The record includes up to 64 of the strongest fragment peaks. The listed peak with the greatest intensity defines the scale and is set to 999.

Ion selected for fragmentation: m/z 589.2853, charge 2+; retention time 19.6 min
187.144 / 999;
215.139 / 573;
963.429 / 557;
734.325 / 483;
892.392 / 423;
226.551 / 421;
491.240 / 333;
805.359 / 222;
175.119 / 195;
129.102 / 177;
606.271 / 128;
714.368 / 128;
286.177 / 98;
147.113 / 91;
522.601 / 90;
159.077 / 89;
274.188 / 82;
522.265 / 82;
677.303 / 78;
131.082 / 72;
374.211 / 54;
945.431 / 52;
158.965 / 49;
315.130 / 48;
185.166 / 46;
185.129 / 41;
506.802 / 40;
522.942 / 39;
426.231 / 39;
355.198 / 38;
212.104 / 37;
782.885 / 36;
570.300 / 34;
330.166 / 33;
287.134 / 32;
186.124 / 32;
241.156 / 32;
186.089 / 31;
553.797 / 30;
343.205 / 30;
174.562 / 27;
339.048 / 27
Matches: {"TLASAGADGC[+57.0215]VR": "confident, 99%"}
Mods: carbamidomethylation on C10 | Formula: C46H80N16O18S | Theoretical neutral mass: 1176.5557 Da | Precursor error: +0.3 ppm | Explained intensity: 75% | Bond coverage: 9 of 11 | Observed mass: 1176.556 Da
Annotation: internal AS-CO 131.082 | internal AS 159.077 | y1 175.119 | internal LA 185.129 | a2 187.144 | b2 215.139 | y2 274.188 | b3 286.177 | internal ASAG 287.134 | internal AGAD 315.130 | b4-H2O 355.198 | b5-H2O 426.231 | y4 491.240 | y5 606.271 | y6 677.303 | y7 734.325 | y8 805.359 | y9 892.392 | y10-H2O 945.431 | y10 963.429

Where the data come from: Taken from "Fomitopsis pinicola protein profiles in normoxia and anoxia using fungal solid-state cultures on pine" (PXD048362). Sample from Fomitopsis pinicola. Digestion was done with trypsin. MS/MS acquired on Orbitrap Exploris 480.